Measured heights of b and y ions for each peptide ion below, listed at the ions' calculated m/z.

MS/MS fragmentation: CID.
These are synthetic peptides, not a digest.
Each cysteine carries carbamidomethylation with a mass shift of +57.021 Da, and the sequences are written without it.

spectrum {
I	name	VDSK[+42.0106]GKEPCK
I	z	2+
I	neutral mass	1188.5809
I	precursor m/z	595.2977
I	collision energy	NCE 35
m/z (Th)       Abundance (%)  ion
215.103        2              b2
307.143        2              y2
404.196        27             y3
442.230        1              b8 2+
444.734        5              y7 2+
472.240        2              b4
488.250        100            y8 2+
522.245        3              b9 2+
529.262        5              b5
533.239        10             y4
545.763        19             y9 2+
657.357        5              b6
661.334        4              y5
718.355        24             y6
786.399        23             b7
883.452        1              b8
888.461        1              y7
975.493        4              y8
1043.483       3              b9
}

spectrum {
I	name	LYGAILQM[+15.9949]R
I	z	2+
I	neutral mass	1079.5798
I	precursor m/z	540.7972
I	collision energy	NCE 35
m/z (Th)       Abundance (%)  ion
175.119        5              y1
277.155        21             b2
282.152        1              y4 2+
322.154        10             y2
334.176        12             b3
338.694        3              y5 2+
402.723        15             y7 2+
405.213        24             b4
450.213        30             y3
484.255        22             y8 2+
518.297        52             b5
563.297        75             y4
631.381        21             b6
676.381        44             y5
747.418        9              y6
759.440        6              b7
804.440        100            y7
906.475        7              b8
967.503        2              y8
}

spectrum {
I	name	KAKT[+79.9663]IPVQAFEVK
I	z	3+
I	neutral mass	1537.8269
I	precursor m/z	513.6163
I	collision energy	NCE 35
m/z (Th)       Abundance (%)  ion
147.113        2              y1
200.139        5              b2
246.181        69             y2
255.128        5              b4 2+
261.650        2              y4 2+
297.168        5              y5 2+
311.670        18             b5 2+
328.234        10             b3
360.196        9              b6 2+
361.198        79             y6 2+
375.224        6              y3
409.730        13             b7 2+
410.732        15             y7 2+
459.258        100            y8 2+
473.760        18             b8 2+
515.800        1              y9 2+
522.292        16             y4
582.812        7              b10 2+
593.329        51             y5
606.307        4              y10 2+
622.332        17             b5
647.334        95             b11 2+
670.355        3              y11 2+
696.868        8              b12 2+
705.873        22             y12 2+
719.385        3              b6
721.388        59             y6
818.454        7              b7
820.456        10             y7
917.509        14             y8
946.512        2              b8
}

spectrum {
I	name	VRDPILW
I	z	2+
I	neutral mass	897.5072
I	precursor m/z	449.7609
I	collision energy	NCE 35
m/z (Th)       Abundance (%)  ion
205.097        49             y1
256.177        1              b2
318.181        51             y2
347.716        5              b6 2+
371.204        2              b3
400.227        1              y6 2+
431.265        6              y3
468.257        2              b4
581.341        56             b5
643.345        2              y5
694.425        100            b6
}

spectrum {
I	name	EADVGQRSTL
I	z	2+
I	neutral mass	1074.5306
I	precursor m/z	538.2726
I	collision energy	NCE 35
m/z (Th)       Abundance (%)  ion
201.087        8              b2
233.150        8              y2
302.674        3              y5 2+
316.114        12             b3
320.182        8              y3
331.185        1              y6 2+
378.685        5              b7 2+
380.719        9              y7 2+
415.182        17             b4
422.201        5              b8 2+
438.233        10             y8 2+
472.204        61             b5
472.725        60             b9 2+
473.751        16             y9 2+
476.283        38             y4
600.262        5              b6
604.341        16             y5
661.363        100            y6
756.363        8              b7
760.431        13             y7
843.396        9              b8
875.458        51             y8
944.443        3              b9
946.495        7              y9
}

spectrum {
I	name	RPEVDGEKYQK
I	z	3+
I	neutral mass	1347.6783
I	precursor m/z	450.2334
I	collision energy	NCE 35
m/z (Th)       Abundance (%)  ion
147.113        5              y1
254.161        10             b2
275.171        6              y2
283.668        7              y4 2+
376.701        100            y6 2+
383.204        19             b3
434.214        6              y7 2+
438.235        25             y3
482.272        12             b4
483.748        9              y8 2+
537.764        8              b9 2+
548.269        6              y9 2+
566.330        11             y4
597.299        83             b5
601.794        16             b10 2+
654.321        6              b6
695.372        1              y5
752.394        5              y6
783.363        13             b7
867.421        2              y7
911.458        2              b8
}

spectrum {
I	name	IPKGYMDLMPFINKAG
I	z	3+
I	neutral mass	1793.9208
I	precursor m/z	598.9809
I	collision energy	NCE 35
m/z (Th)       Abundance (%)  ion
373.713        100            y7 2+
389.214        3              y4
403.199        2              b7 2+
439.234        10             y8 2+
459.741        8              b8 2+
495.776        1              y9 2+
502.298        15             y5
525.262        73             b9 2+
553.289        2              y10 2+
559.324        2              b5
647.322        3              b11 2+
649.367        8              y6
690.364        1              b6
703.864        5              b12 2+
746.420        86             y7
760.886        4              b13 2+
805.391        5              b7
824.933        16             b14 2+
841.426        2              y15 2+
860.452        4              b15 2+
877.460        2              y8
918.475        13             b8
1049.516       44             b9
}

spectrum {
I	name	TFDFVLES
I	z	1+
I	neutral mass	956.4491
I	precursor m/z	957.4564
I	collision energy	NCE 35
m/z (Th)       Abundance (%)  ion
364.150        3              b3
447.245        2              y4
511.219        5              b4
594.313        2              y5
610.287        31             b5
709.340        6              y6
723.371        42             b6
852.414        100            b7
}